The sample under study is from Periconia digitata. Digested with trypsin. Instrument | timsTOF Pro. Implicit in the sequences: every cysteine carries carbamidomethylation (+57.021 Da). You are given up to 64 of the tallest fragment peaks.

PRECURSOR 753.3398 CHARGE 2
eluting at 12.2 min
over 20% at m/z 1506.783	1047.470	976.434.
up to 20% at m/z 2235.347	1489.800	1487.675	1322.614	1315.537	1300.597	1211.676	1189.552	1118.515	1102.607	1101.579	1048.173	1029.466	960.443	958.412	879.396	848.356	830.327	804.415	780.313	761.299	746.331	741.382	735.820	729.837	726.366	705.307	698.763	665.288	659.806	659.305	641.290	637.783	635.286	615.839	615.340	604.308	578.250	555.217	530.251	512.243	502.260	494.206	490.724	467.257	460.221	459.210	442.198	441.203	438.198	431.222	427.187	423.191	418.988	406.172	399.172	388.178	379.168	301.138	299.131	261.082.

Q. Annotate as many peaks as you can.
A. 578.250 y6, 665.288 y7, 780.313 y8, 879.396 y9, 976.434 y10, 1047.470 y11, 1118.515 y12, 1189.552 y13, 659.305 y14²⁺, 388.178 b4, 459.210 b5, 530.251 b6, 726.366 b8, 958.412 y10-H2O, 1029.466 y11-H2O, 1300.597 y14-NH3, 299.131 b3-H2O, 441.203 b5-H2O, 442.198 b5-NH3, 512.243 b6-H2O, 431.222 a5, 502.260 a6

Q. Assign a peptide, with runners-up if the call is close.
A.
1. STQAAAPVDSGDGMAK | 0.99

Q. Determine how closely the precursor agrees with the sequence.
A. The error is -11.8 ppm relative to the theoretical m/z of 753.3487.

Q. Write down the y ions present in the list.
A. y6, y7, y8, y9, y10, y11, y12, y13 and y14.

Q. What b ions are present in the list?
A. b4, b5, b6 and b8.

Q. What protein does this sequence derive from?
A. Phosphatidylinositol transfer protein SFH5 (PDIGIT_LOCUS13756, A0A9W4UQR0), residues 31 to 46.